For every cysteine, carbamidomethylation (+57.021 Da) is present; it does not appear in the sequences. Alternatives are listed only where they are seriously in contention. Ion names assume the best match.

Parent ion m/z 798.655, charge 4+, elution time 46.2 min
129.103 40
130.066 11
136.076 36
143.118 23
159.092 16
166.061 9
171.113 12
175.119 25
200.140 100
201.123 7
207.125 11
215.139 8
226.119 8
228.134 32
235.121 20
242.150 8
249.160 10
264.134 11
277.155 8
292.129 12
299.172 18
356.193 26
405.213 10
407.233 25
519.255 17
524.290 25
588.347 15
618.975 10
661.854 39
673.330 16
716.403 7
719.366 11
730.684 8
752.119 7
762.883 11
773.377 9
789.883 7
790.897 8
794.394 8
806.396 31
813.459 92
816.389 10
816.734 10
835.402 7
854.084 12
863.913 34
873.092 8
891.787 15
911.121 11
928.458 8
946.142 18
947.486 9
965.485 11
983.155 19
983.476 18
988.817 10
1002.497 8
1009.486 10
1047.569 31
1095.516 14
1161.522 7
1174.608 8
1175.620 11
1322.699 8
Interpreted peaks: nothing assigned
Sequence: none found
Observed mass: 3190.591 Da

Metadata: The biological source of the sample is Homo sapiens. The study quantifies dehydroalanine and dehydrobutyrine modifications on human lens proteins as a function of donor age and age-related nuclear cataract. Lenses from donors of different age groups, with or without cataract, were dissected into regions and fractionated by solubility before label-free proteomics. Experimental condition: material: lens fiber cells; extract: urea-insoluble fraction; lens region: cortex. Proteins were digested with trypsin. The fragmentation method was HCD, and the measurements were made on Q Exactive.